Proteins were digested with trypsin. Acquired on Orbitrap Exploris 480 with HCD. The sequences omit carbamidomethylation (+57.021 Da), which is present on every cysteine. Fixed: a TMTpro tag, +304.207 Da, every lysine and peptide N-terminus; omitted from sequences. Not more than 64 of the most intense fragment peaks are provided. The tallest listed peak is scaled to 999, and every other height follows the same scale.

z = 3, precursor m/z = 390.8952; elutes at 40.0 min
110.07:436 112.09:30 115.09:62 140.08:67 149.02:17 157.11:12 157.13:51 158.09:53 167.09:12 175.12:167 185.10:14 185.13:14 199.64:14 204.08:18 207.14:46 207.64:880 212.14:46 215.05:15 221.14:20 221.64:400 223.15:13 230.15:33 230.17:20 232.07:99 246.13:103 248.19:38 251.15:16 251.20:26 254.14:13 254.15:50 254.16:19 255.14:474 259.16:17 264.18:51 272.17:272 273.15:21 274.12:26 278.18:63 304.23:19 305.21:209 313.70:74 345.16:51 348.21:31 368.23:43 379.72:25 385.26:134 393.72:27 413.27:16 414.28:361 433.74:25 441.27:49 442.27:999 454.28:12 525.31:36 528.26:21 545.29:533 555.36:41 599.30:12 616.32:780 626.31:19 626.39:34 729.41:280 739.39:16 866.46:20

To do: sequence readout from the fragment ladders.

The precursor's neutral mass is 1169.664 Da, given m/z 390.8952 and charge 3+.

y series, C-terminal residue first, counted from water plus a proton (19.018):
y1 175.12: +156.10 = R
y2 272.17: +97.05 = P
y3 385.26: +113.09 = L/I
y4 545.29: +160.03 = C(+57.02)
y5 616.32: +71.03 = A
y6 729.41: +113.09 = L/I
Beyond the last y ion, up to the whole peptide (MH+): 441.26 = H with the terminal +304.21

b ladder from the N-terminus, baseline proton = 1.007:
b1 442.27: +441.26 = H with the terminal +304.21
b2 555.36: +113.09 = L/I
b3 626.39: +71.03 = A

The spectrum is assigned to HLACLPR, calculated mass 1169.666 Da. The mass differences alone cannot distinguish L from I.

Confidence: 99%
Labelled peaks:
y1 175.12
y2 272.17
y3 385.26
y4 545.29
y4++ 273.15
y5 616.32
y6 729.41
b1 442.27
b1++ 221.64
b2 555.36
b2++ 278.18
b3 626.39
b3++ 313.70
b4++ 393.72
y1-H2O 157.11
y1-NH3 158.09
y2-H2O 254.16
y2-NH3 255.14
y3-NH3 368.23
y4-NH3 528.26
y5-NH3 599.30
a1 414.28
internal LA-CO 157.13
internal LA 185.13
internal AC-CO 204.08
internal AC 232.07
internal CL-CO 246.13
internal CL 274.12
internal LAC 345.16
imm(H) 110.07
imm(R-NH3) 112.09
cleaved tag 305.21